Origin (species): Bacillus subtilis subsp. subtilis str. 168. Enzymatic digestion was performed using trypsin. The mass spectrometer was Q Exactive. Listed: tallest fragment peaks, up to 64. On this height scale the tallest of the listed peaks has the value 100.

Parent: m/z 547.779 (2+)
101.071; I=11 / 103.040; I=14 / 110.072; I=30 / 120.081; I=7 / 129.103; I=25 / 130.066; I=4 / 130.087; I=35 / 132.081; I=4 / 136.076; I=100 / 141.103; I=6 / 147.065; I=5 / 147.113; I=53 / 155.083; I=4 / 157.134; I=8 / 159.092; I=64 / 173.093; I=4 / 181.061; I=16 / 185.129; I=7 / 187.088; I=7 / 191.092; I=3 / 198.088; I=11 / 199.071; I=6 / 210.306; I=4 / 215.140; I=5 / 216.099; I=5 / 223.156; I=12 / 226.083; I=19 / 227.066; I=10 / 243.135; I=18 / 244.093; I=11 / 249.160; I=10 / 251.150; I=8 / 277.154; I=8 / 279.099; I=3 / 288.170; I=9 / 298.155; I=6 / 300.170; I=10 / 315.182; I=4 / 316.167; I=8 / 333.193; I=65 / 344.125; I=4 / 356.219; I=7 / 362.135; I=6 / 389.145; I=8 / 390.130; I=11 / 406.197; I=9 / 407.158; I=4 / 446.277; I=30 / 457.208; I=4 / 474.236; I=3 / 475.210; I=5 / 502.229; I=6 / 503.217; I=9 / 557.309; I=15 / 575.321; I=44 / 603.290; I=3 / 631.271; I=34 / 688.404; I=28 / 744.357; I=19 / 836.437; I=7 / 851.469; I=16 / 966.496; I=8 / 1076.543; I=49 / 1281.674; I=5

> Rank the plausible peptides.
QDYLELWK
Estimated confidence: near certain
Next best: none close

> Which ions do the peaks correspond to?
imm Y 136.08, y2 333.19, imm W 159.09, y1 147.11, y4 575.32, y1-17 130.09, b5-18 631.27, y3 446.28, y5 688.40, y1-18 129.10, b6-18 744.36, b2-18 226.08, internal-LE 243.14, y6 851.47, y4-18 557.31, b2 244.09, a1 101.07, b3-17 390.13, internal-YL-28 249.16, b2-17 227.07, internal-LW 300.17, b4-17 503.22, internal-YLE 406.20, y2-17 316.17, b3-18 389.15, y7 966.50, internal-YL 277.15, internal-LEL 356.22, b4-18 502.23, internal-LE-28 215.14, a2 216.10, y2-18 315.18, b3 407.16, internal-DY 279.10

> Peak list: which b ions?
b2 and b3.

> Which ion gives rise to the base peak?
Peak at m/z 136.076, assigned imm Y: the immonium ion of tyrosine.

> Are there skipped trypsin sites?
It has none.

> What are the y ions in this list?
y1, y2, y3, y4, y5, y6 and y7.